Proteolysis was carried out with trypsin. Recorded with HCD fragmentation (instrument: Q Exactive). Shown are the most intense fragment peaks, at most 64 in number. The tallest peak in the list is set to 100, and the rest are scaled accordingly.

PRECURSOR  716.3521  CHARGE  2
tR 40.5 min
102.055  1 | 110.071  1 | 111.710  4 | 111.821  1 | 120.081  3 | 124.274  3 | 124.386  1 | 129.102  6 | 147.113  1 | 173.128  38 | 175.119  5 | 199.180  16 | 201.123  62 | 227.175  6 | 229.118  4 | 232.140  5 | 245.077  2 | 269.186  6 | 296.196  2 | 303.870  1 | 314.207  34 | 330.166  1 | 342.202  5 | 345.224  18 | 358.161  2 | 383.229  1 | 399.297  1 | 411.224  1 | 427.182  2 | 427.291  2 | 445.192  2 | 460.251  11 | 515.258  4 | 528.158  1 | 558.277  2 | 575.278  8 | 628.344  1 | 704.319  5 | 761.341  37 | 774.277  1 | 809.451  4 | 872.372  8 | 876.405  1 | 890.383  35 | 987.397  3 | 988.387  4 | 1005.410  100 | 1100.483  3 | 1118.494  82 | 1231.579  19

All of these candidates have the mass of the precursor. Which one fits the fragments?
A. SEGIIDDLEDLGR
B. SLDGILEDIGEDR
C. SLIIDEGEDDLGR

The peptide is SLIIDEGEDDLGR (C). Series b and y, matched ions: 4 for A, 4 for B and 14 for C.

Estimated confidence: secure
Marked peaks: y9 = 1005.410, y10 = 1118.494, b2 = 201.123, a2 = 173.128, y7 = 761.341, y8 = 890.383, b3 = 314.207, y11 = 1231.579, y3 = 345.224, int(LI-CO) = 199.180, y4 = 460.251, y5 = 575.278, y8-H2O = 872.372, int(LI) = 227.175, y6 = 704.319, int(IID) = 342.202, y1 = 175.119, y2 = 232.140, y9-NH3 = 988.387, int(ID) = 229.118, y10-H2O = 1100.483, y9-H2O = 987.397, int(DE) = 245.077, b4 = 427.291, b3-H2O = 296.196, int(IDE) = 358.161, a4 = 399.297, immonium E = 102.055